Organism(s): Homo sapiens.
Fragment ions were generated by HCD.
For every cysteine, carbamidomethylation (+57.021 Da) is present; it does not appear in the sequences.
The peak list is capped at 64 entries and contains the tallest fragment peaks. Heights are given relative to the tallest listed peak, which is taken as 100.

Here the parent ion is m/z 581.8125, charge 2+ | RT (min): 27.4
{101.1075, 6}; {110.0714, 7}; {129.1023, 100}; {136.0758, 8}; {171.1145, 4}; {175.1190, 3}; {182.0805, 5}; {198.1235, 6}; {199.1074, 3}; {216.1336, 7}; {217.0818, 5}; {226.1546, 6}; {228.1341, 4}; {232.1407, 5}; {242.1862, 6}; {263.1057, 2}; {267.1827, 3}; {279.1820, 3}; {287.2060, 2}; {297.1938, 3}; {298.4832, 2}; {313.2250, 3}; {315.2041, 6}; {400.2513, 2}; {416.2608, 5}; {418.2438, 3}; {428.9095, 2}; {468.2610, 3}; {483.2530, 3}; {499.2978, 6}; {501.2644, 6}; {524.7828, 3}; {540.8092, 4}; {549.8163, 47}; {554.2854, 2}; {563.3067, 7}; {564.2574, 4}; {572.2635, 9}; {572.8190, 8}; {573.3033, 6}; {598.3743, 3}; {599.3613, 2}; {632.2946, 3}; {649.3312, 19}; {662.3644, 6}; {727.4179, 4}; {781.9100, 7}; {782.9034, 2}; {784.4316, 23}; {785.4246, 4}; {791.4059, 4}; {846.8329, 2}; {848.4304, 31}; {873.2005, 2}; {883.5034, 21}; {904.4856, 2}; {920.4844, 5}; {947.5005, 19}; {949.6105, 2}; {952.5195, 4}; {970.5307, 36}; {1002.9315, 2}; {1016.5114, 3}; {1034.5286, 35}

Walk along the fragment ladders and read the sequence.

The neutral mass calculated from the precursor m/z 581.8125 and charge 2+ is 1161.610 Da.

Take water plus a proton (19.018) as the start and read the y series from the C-terminus:
y1 175.1190: +156.1012 = R
y2 232.1407: +57.0217 = G
y4 416.2608: +184.1201 = a gap that fits A + L/I (order open)
y6 662.3644: +246.1036 = a gap that fits M(+15.99) + V (order open)
y7 791.4059: +129.0415 = E
y8 848.4304: +57.0245 = G
y9 947.5005: +99.0701 = V
y10 1034.5286: +87.0281 = S
Delta (MH+ - last y): 128.09 = K

b ions: N-terminus first, starting mass one proton (1.007):
b2 216.1336: +215.1263 = a gap that fits K + S (order open)
b3 315.2041: +99.0705 = V
b ion 501.2644: +186.0603 = a gap that fits W, or A + D, or E + G (order open)

What the steps support is KSVGE(246.1036 Da)(184.1201 Da)GR; they leave the rest open.

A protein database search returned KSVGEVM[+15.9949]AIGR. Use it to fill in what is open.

246.1036: VM[+15.9949], 246.104 by calculation
184.1201: AI, 184.121 by calculation
Whole peptide: calculated 1161.618 Da, measured 1161.610.

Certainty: fairly high, 90%
Interpreted peaks:
a1	101.1075
y1	175.1190
b2-H2O	198.1235
b2-NH3	199.1074
b2	216.1336
y2	232.1407
a3	287.2060
b3-H2O	297.1938
b3	315.2041
y4	416.2608
b5-H2O	483.2530
y5-CH4SO	499.2978
b5	501.2644
precursor-CH4SO^2	549.8163
precursor-NH3^2	573.3033
y6	662.3644
y8-CH4SO	784.4316
y7	791.4059
y8	848.4304
y9-CH4SO	883.5034
y9	947.5005
y10-CH4SO	970.5307
y10-H2O	1016.5114
y10	1034.5286